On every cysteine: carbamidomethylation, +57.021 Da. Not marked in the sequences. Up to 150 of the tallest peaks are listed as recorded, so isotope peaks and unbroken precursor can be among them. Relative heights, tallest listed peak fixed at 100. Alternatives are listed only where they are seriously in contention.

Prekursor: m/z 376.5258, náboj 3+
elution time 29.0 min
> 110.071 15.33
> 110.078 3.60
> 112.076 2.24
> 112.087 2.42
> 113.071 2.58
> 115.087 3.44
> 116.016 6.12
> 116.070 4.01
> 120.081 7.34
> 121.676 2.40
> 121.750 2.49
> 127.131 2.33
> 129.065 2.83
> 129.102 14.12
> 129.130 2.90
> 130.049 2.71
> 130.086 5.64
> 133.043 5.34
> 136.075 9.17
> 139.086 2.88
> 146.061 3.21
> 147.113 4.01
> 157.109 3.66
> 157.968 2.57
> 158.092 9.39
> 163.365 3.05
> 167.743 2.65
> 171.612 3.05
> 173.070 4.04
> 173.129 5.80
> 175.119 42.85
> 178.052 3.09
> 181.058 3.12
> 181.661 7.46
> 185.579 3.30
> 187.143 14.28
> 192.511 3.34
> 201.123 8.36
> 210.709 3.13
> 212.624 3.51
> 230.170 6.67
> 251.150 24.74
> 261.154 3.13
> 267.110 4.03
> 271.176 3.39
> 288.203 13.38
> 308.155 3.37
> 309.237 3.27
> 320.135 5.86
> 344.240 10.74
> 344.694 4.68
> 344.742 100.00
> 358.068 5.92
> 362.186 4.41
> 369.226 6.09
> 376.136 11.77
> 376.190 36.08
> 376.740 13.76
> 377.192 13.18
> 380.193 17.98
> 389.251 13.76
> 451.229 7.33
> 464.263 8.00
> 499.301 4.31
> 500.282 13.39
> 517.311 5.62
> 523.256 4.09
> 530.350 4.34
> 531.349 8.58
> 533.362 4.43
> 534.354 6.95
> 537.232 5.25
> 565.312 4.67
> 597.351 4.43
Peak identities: 175.119 (y1 +R); 288.203 (y2 +L); 389.251 (y3 +T); 517.311 (y4 +Q); 251.150 (b2 +LH); 380.193 (b3 +E); 451.229 (b4 +A); 157.109 (y1-H2O); 158.092 (y1-NH3); 271.176 (y2-NH3); 499.301 (y4-H2O); 500.282 (y4-NH3); 362.186 (b3-H2O); 110.071 (immonium H); 112.087 (immonium R-NH3); 133.043 (immonium C(cam))
Interpretation: LHEACQTLR
Confidence in the match: secure, 99%
Modifications: only the fixed ones
Elemental formula: C46H78N16O15S
Taxon: Mycobacterium tuberculosis
Precursor neutral mass: 1126.556 Da
Residues the ladder does not order: L1-H2

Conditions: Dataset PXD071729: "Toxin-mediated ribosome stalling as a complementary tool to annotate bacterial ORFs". The origin of the sample is Mycobacterium tuberculosis H37Rv. Cleaved with trypsin. The instrument was Orbitrap Eclipse.